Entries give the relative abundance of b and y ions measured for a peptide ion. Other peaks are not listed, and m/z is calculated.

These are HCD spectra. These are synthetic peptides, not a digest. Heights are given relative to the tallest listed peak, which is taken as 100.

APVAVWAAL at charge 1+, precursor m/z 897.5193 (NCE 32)
132.102 [1%] = y1
169.097 [9%] = b2
203.139 [3%] = y2
268.166 [77%] = b3
274.176 [2%] = y3
339.203 [100%] = b4
438.271 [75%] = b5
460.255 [7%] = y4
559.324 [2%] = y5
624.350 [47%] = b6
695.388 [50%] = b7
766.425 [14%] = b8

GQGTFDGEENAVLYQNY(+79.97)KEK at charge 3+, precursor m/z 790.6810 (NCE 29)
147.113 [5%] = y1
186.087 [79%] = b2
243.109 [18%] = b3
344.156 [6%] = b4
526.726 [12%] = y7^2
583.268 [18%] = y8^2
632.802 [4%] = y9^2
647.280 [6%] = y4
725.342 [8%] = y11^2
761.323 [20%] = y5
789.864 [16%] = y12^2
854.385 [5%] = y13^2
882.896 [69%] = y14^2
889.382 [6%] = y6
940.409 [79%] = y15^2
1013.943 [80%] = y16^2
1052.445 [59%] = y7
1064.467 [23%] = y17^2
1092.978 [100%] = y18^2
1165.529 [57%] = y8
1264.597 [18%] = y9
1335.634 [6%] = y10
1449.677 [5%] = y11

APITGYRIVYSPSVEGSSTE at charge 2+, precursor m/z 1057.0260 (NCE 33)
148.060 [30%] = y1
169.097 [45%] = b2
249.108 [65%] = y2
282.181 [13%] = b3
336.140 [14%] = y3
383.229 [12%] = b4
423.172 [6%] = y4
440.250 [3%] = b5
480.194 [8%] = y5
567.819 [5%] = b10^2
603.314 [6%] = b6
609.236 [16%] = y6
611.335 [11%] = b11^2
659.861 [4%] = b12^2
703.377 [17%] = b13^2
708.305 [3%] = y7
752.912 [2%] = b14^2
759.415 [31%] = b7
817.433 [2%] = b15^2
872.499 [19%] = b8
892.389 [33%] = y9
971.567 [57%] = b9
979.421 [9%] = y10
1134.631 [73%] = b10
1221.663 [100%] = b11
1405.747 [32%] = b13
1504.816 [29%] = b14
1510.738 [5%] = y14
1633.858 [34%] = b15
1673.802 [5%] = y15
1690.880 [11%] = b16
1730.823 [8%] = y16
1777.912 [7%] = b17
1831.871 [10%] = y17
1944.955 [3%] = y18

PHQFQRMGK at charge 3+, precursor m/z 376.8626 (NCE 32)
147.113 [30%] = y1
204.134 [22%] = y2
235.119 [100%] = b2
335.175 [13%] = y3
363.178 [15%] = b3
383.705 [6%] = y6^2
397.706 [7%] = b6^2
447.734 [13%] = y7^2
491.276 [13%] = y4
516.264 [32%] = y8^2
619.334 [29%] = y5
638.305 [27%] = b5
766.403 [59%] = y6
894.461 [51%] = y7